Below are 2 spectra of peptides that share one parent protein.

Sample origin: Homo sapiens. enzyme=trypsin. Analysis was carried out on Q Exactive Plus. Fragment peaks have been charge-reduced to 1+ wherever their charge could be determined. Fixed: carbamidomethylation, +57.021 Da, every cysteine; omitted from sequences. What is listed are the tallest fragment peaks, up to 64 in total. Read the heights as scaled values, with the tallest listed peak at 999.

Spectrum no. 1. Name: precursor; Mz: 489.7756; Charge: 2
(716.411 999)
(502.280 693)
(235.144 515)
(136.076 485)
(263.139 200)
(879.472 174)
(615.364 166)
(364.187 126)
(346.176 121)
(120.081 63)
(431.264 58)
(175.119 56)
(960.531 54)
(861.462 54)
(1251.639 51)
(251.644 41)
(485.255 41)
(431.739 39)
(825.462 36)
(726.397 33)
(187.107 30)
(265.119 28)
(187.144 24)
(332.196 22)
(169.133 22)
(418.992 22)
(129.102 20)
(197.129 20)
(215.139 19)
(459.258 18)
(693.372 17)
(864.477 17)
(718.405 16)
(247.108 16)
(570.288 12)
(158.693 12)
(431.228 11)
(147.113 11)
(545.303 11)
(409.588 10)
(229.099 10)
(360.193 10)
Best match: VYTLPMVR [99%]
Peak identities: 136.076 = Imm-Y, 175.119 = y1, 187.144 = int. TL-CO, 197.129 = int. TL-H2O, 215.139 = int. TL, 229.099 = int. PM, 235.144 = a2, 247.108 = int. YT-H2O, 251.644 = y4++, 263.139 = b2, 265.119 = int. YT, 346.176 = b3-H2O, 364.187 = b3, 459.258 = b4-H2O, 485.255 = y4-NH3, 502.280 = y4, 615.364 = y5, 716.411 = y6, 861.462 = y7-H2O, 879.472 = y7

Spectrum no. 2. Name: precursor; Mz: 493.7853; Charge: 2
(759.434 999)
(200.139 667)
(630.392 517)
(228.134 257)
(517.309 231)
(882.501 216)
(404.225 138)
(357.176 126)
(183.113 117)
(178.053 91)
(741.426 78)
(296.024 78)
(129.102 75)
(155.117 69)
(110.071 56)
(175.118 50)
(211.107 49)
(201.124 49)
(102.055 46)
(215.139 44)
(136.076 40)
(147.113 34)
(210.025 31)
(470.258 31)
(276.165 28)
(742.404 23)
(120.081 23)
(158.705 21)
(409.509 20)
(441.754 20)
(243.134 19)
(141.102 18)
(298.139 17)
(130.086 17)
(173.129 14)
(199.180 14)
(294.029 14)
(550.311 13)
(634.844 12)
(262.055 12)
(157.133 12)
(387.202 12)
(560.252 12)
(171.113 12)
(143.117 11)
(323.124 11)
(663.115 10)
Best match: NLELIQTR [99%]
Peak identities: 102.055 = Imm-E, 175.118 = y1, 200.139 = a2, 211.107 = b2-NH3, 215.139 = int. LE-CO, 228.134 = b2, 243.134 = int. LE, 276.165 = y2, 357.176 = b3, 387.202 = y3-NH3, 404.225 = y3, 470.258 = b4, 517.309 = y4, 630.392 = y5, 741.426 = y6-H2O, 742.404 = y6-NH3, 759.434 = y6

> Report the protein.
Probable E3 ubiquitin-protein ligase HERC1 (HERC1, Q15751).